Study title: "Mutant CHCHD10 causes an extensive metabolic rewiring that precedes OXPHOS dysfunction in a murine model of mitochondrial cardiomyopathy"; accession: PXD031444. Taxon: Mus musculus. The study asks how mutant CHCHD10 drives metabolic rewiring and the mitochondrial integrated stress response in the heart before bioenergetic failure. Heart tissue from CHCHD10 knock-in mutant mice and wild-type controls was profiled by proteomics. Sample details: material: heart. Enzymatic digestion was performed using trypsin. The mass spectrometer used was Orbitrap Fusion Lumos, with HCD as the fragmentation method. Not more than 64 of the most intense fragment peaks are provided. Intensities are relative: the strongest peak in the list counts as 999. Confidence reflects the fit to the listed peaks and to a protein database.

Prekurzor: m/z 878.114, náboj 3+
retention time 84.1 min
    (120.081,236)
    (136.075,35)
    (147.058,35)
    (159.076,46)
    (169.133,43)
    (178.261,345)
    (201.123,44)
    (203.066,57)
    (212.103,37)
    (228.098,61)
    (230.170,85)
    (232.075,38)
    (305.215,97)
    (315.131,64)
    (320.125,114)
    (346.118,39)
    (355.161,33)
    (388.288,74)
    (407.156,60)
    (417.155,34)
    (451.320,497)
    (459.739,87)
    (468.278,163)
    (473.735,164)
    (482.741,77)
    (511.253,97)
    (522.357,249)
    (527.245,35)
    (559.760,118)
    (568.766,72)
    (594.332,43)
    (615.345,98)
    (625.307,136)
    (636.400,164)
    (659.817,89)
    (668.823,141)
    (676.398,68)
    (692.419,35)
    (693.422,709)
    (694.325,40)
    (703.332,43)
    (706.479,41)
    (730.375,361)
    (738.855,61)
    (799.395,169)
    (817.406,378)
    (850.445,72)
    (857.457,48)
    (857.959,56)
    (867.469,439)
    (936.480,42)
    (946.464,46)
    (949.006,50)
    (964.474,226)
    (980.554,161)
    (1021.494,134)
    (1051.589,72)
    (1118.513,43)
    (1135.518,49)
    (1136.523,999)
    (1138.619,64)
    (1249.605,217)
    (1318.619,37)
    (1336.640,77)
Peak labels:
y1	451.320
y7	1051.589
y8	1138.619
b1	468.278
b2	615.345
b3	730.375
b4	817.406
b5	964.474
b6	1021.494
b7	1136.523
b8	1249.605
b9	1336.640
b4-H2O	799.395
b5-H2O	946.464
b7-H2O	1118.513
b9-H2O	1318.619
a5	936.480
SA internal	159.076
LS internal	201.123
DS internal	203.066
FGD internal	320.125
DSFG internal	407.156
imm(F)	120.081
imm(Y)	136.075
intact tag	305.215
Plausible peptides:
1) [TMTpro]-YFDSFGDLSSASAIM[Oxidation]GN[Deamidated]PK[TMTpro] - good, 85%
2) [TMTpro]-YFDSFGDLSSASAIMGN[Deamidated]P[Oxidation]K[TMTpro] - speculative, 10%
The peaks do not settle the modification site.
Modifications: a TMTpro tag on the N-terminus, oxidation on M15, deamidation on N17 and a TMTpro tag on K19; Chemical formula: C105[13C]14H180N22[15N]4O38S; Share of listed intensity explained: 50%; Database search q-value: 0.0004